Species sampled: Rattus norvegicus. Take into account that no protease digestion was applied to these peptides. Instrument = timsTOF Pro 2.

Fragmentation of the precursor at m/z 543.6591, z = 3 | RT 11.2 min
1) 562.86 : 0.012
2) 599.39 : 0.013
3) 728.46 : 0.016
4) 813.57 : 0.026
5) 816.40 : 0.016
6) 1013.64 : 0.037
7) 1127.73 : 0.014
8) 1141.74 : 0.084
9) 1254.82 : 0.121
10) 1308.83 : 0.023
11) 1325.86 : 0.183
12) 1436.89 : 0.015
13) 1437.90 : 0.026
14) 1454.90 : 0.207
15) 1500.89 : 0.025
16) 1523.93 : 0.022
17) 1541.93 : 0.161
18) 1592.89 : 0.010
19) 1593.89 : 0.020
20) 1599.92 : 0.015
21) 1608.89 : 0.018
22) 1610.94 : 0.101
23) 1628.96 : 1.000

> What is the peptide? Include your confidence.
SSEALKAEKRRLIK, probability 99%

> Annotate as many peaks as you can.
813.57 is y6+; 1013.64 is y8+; 1141.74 is y9+; 1254.82 is y10+; 1325.86 is y11+; 1454.90 is y12+; 1541.93 is y13+; 816.40 is b8+; 562.86 is y9-NH3++; 1308.83 is y11-NH3+; 1436.89 is y12-H2O+; 1523.93 is y13-H2O+; 1628.96 is precursor+; 1437.90 is y12-H2O+ isotope

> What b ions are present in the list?
b8.

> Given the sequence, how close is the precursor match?
The error is -11.0 ppm, given a calculated m/z of 543.6651.